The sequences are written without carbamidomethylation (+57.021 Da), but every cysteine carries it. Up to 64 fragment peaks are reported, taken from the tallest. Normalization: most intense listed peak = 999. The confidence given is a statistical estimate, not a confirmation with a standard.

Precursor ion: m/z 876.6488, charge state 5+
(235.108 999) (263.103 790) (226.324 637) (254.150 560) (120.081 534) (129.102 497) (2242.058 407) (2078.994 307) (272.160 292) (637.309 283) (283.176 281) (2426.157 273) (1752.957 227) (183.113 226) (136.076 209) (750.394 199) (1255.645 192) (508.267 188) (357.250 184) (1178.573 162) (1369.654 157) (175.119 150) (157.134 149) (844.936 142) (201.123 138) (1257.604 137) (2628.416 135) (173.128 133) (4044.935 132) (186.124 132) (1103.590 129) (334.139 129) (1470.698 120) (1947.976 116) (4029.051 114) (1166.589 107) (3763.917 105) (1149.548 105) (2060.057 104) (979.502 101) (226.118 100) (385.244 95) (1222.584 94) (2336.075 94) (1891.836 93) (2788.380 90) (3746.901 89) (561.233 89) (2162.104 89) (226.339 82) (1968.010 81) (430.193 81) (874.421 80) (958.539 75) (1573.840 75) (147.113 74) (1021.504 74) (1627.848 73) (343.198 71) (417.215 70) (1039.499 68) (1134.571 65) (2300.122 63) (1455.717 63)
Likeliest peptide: DFAPGKPLNCIIKHPNGTQETILLNHTFNETQIEWFR
Reliability: highly likely
Modified residues: only the fixed ones | Precursor mass error: +2.7 ppm | Matched intensity: 41% | Backbone bonds with an ion: 14 of 36 | Protein match: Aconitate hydratase, mitochondrial (Aco2, Q9ER34) | Organism: Rattus norvegicus | Neutral mass: 4378.208 Da
Peak annotations:
(235.108 999)(a2) (263.103 790)(b2) (226.324 637)(?) (254.150 560)(?) (120.081 534)(imm(F)) (129.102 497)(?) (2242.058 407)(?) (2078.994 307)(?) (272.160 292)(?) (637.309 283)(y4) (283.176 281)(int(PGK)) (2426.157 273)(?) (1752.957 227)(?) (183.113 226)(?) (136.076 209)(?) (750.394 199)(y5) (1255.645 192)(?) (508.267 188)(y3) (357.250 184)(?) (1178.573 162)(?) (1369.654 157)(y10) (175.119 150)(y1) (157.134 149)(?) (844.936 142)(?) (201.123 138)(?) (1257.604 137)(?) (2628.416 135)(?) (173.128 133)(?) (4044.935 132)(?) (186.124 132)(?) (1103.590 129)(?) (334.139 129)(b3) (1470.698 120)(y11) (1947.976 116)(y15) (4029.051 114)(y34-NH3) (1166.589 107)(?) (3763.917 105)(y31) (1149.548 105)(?) (2060.057 104)(?) (979.502 101)(y7) (226.118 100)(int(APG)) (385.244 95)(?) (1222.584 94)(y9) (2336.075 94)(?) (1891.836 93)(?) (2788.380 90)(y23) (3746.901 89)(y31-NH3) (561.233 89)(?) (2162.104 89)(y17) (226.339 82)(?) (1968.010 81)(?) (430.193 81)(?) (874.421 80)(?) (958.539 75)(?) (1573.840 75)(b14-H2O) (147.113 74)(?) (1021.504 74)(?) (1627.848 73)(?) (343.198 71)(int(TQI)) (417.215 70)(?) (1039.499 68)(?) (1134.571 65)(?) (2300.122 63)(?) (1455.717 63)(?)

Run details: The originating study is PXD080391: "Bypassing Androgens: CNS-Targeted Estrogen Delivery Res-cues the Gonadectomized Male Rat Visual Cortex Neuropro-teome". Sample from Rattus norvegicus. Experimental condition: strain: Brown Norway; material: visual cortex; treatment: orchiectomy. Digestion enzyme: trypsin. Data were collected on Orbitrap Exploris 480.